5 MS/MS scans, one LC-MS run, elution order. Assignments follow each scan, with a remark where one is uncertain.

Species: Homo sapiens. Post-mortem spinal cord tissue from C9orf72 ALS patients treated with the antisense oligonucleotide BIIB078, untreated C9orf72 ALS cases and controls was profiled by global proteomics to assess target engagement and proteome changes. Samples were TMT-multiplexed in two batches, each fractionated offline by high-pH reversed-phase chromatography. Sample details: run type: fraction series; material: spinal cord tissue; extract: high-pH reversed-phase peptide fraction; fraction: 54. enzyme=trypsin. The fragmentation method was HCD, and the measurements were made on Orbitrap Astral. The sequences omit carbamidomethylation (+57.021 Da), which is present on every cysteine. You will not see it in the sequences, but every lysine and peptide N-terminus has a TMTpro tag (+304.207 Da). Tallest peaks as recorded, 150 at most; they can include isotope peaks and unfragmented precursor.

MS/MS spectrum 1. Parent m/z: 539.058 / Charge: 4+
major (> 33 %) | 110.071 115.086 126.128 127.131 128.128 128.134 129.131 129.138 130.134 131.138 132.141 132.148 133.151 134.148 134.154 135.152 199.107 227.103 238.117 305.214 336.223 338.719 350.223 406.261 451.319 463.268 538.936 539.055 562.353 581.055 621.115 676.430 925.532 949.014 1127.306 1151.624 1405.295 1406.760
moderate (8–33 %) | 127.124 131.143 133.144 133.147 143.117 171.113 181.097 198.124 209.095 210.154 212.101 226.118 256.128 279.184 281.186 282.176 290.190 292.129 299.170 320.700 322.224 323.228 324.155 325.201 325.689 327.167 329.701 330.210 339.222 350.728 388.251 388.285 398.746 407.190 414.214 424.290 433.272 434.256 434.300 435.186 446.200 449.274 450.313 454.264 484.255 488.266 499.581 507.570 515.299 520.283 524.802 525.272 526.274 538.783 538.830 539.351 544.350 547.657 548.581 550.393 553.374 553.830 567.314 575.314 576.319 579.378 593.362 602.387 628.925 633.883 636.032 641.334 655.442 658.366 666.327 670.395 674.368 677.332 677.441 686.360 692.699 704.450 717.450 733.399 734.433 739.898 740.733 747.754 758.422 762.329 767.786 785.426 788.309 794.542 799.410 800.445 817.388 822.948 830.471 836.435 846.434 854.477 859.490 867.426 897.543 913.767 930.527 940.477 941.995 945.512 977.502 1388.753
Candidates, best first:
1. TIT[Dehydrated]PPEPEPTGAPQK [70%]
2. T[Dehydrated]ITPPEPEPTGAPQK [15%]
Too few site-determining ions to place the modification firmly.
Ions assigned, taking the likeliest candidate:
* 126.128 = reporter ion
* 127.124 = reporter ion
* 127.131 = reporter ion
* 128.128 = reporter ion
* 128.134 = reporter ion
* 129.131 = reporter ion
* 129.138 = reporter ion
* 130.134 = reporter ion
* 131.138 = reporter ion
* 131.143 = reporter ion
* 132.141 = reporter ion
* 132.148 = reporter ion
* 133.144 = reporter ion
* 133.147 = reporter ion
* 133.151 = reporter ion
* 134.148 = reporter ion
* 134.154 = reporter ion
* 135.152 = reporter ion
* 226.118 = internal GAP
* 238.117 = internal PTG-H2O
* 256.128 = internal PTG
* 290.190 = y2++
* 305.214 = intact tag
* 324.155 = internal PPE
* 327.167 = internal PTGA
* 330.210 = y3-NH3++
* 338.719 = y3++
* 339.222 = y3++ isotope
* 406.261 = b1
* 407.190 = internal T[Dehydrated]PPE
* 451.319 = y1
* 539.055 = precursor++++
* 562.353 = y2-NH3
* 579.378 = y2
* 602.387 = b3
* 676.430 = y3
* 925.532 = b6
* 1151.624 = b8
* 1406.760 = b11

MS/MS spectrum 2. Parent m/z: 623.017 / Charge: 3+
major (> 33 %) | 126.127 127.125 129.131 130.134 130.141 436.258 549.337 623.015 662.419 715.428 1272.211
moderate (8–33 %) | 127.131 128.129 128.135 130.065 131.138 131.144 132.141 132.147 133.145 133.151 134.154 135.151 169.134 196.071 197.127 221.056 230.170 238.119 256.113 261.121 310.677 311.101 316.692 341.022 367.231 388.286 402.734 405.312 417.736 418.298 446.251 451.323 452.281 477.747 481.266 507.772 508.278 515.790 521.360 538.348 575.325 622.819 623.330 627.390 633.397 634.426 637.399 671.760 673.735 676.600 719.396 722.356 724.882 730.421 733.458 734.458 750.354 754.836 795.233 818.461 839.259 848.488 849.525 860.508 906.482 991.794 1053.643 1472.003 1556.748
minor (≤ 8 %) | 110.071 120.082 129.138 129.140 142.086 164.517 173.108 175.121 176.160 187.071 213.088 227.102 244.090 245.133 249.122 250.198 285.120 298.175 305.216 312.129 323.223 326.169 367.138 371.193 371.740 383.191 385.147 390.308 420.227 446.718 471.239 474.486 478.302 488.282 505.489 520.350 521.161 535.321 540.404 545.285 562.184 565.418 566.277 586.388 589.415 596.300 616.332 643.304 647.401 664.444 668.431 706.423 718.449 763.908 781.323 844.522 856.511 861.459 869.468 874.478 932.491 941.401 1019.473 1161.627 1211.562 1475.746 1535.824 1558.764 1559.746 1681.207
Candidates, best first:
1. MLLADQGQS[Dehydrated]WK [90%]
Ions assigned:
* 126.127 = reporter ion
* 127.125 = reporter ion
* 127.131 = reporter ion
* 128.129 = reporter ion
* 128.135 = reporter ion
* 129.131 = reporter ion
* 129.138 = reporter ion
* 129.140 = reporter ion
* 130.134 = reporter ion
* 130.141 = reporter ion
* 131.138 = reporter ion
* 131.144 = reporter ion
* 132.141 = reporter ion
* 132.147 = reporter ion
* 133.145 = reporter ion
* 133.151 = reporter ion
* 134.154 = reporter ion
* 135.151 = reporter ion
* 305.216 = intact tag
* 417.736 = y4++
* 436.258 = b1
* 446.251 = y5++
* 451.323 = y1
* 549.337 = b2
* 623.015 = precursor+++
* 634.426 = a3
* 637.399 = y2
* 662.419 = b3
* 706.423 = y3
* 733.458 = b4
* 734.458 = b4 isotope
* 848.488 = b5
* 874.478 = y5-NH3
* 1161.627 = b8

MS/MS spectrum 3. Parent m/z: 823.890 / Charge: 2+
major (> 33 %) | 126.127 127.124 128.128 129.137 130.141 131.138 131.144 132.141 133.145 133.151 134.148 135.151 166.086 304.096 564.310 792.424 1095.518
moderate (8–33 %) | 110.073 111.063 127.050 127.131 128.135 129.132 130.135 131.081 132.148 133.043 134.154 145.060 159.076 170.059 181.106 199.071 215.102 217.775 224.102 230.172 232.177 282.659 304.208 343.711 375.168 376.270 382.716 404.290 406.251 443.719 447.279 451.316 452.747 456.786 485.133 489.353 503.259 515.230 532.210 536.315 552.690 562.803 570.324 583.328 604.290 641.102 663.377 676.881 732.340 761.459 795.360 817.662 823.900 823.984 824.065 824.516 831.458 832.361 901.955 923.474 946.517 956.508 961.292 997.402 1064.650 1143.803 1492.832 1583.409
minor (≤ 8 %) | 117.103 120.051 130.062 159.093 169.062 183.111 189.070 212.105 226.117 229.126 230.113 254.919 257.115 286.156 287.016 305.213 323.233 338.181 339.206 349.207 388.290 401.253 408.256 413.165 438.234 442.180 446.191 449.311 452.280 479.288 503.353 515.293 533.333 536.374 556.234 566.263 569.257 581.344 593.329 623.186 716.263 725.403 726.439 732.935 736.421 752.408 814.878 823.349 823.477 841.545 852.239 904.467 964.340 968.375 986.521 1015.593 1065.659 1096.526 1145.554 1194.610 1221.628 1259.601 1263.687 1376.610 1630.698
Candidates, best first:
1. VCVEMGDVESAF [99%]
Ions assigned:
* 126.127 = reporter ion
* 127.124 = reporter ion
* 127.131 = reporter ion
* 128.128 = reporter ion
* 128.135 = reporter ion
* 129.132 = reporter ion
* 129.137 = reporter ion
* 130.135 = reporter ion
* 130.141 = reporter ion
* 131.138 = reporter ion
* 131.144 = reporter ion
* 132.141 = reporter ion
* 132.148 = reporter ion
* 133.043 = imm. C(cam)
* 133.145 = reporter ion
* 133.151 = reporter ion
* 134.148 = reporter ion
* 134.154 = reporter ion
* 135.151 = reporter ion
* 166.086 = y1
* 304.096 = internal MGD
* 305.213 = intact tag
* 404.290 = b1
* 536.315 = a2
* 564.310 = b2
* 663.377 = b3
* 792.424 = b4
* 814.878 = precursor-H2O++
* 923.474 = b5
* 1095.518 = b7
* 1096.526 = b7 isotope

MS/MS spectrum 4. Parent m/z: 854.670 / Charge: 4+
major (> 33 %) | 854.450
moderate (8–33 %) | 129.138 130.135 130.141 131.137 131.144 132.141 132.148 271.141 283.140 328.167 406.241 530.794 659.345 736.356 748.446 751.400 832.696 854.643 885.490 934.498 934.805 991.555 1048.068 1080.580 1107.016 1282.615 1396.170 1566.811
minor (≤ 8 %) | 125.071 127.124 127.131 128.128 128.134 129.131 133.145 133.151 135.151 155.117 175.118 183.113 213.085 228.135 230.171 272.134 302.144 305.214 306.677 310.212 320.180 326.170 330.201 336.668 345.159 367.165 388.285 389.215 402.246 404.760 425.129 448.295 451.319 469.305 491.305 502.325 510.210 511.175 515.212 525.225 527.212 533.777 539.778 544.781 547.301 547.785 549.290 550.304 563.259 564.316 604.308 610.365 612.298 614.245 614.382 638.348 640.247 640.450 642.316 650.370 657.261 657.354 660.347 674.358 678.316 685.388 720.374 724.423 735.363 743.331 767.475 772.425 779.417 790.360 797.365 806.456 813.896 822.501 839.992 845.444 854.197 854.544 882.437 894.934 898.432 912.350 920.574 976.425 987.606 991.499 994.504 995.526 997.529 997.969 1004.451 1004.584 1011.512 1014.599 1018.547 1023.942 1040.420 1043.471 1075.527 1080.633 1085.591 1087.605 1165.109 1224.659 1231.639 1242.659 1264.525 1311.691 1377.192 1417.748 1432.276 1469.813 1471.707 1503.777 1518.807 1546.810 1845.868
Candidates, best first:
1. VMSEM[Oxidation]LTEMVPGQEDSSDLELLQELNR isolated at M+2 [45%]
2. VM[Oxidation]SEMLTEMVPGQEDSSDLELLQELNR isolated at M+2 [35%]
3. VMSEMLTEM[Oxidation]VPGQEDSSDLELLQELNR isolated at M+2 [5%]
Too few site-determining ions to place the modification firmly.
Ions assigned, taking the likeliest candidate:
* 127.124 = reporter ion
* 127.131 = reporter ion
* 128.128 = reporter ion
* 128.134 = reporter ion
* 129.131 = reporter ion
* 129.138 = reporter ion
* 130.135 = reporter ion
* 130.141 = reporter ion
* 131.137 = reporter ion
* 131.144 = reporter ion
* 132.141 = reporter ion
* 132.148 = reporter ion
* 133.145 = reporter ion
* 133.151 = reporter ion
* 135.151 = reporter ion
* 175.118 = y1
* 272.134 = y2-NH3
* 305.214 = intact tag
* 402.246 = y3
* 564.316 = y9++
* 642.316 = y5-NH3
* 659.345 = y5
* 660.347 = y5 isotope
* 751.400 = b4
* 772.425 = y6
* 894.934 = y15++
* 898.432 = b5
* 997.529 = y8-NH3
* 1011.512 = b6
* 1224.659 = y10-H2O
* 1242.659 = y10
* 1311.691 = y11-H2O
* 1471.707 = b10
* 1845.868 = y16

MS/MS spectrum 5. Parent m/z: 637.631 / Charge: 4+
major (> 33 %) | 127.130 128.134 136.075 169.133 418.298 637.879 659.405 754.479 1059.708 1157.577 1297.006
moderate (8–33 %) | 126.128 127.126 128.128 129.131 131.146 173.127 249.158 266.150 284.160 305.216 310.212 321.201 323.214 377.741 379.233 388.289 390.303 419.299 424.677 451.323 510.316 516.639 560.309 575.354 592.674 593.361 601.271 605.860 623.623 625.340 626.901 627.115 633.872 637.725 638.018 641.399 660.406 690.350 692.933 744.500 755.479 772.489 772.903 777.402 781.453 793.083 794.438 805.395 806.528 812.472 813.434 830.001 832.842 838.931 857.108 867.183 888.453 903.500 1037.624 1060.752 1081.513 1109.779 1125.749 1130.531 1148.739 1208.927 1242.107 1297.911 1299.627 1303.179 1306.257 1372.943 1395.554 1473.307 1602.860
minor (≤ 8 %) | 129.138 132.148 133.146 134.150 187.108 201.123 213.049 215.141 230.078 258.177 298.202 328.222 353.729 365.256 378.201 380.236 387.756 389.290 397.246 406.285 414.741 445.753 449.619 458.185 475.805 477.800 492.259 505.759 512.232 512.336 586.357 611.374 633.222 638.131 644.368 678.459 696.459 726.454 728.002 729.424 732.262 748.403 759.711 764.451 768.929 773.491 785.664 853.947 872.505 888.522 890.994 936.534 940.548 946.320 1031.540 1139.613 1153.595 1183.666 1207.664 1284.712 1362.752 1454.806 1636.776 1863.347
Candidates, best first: no peptide assigned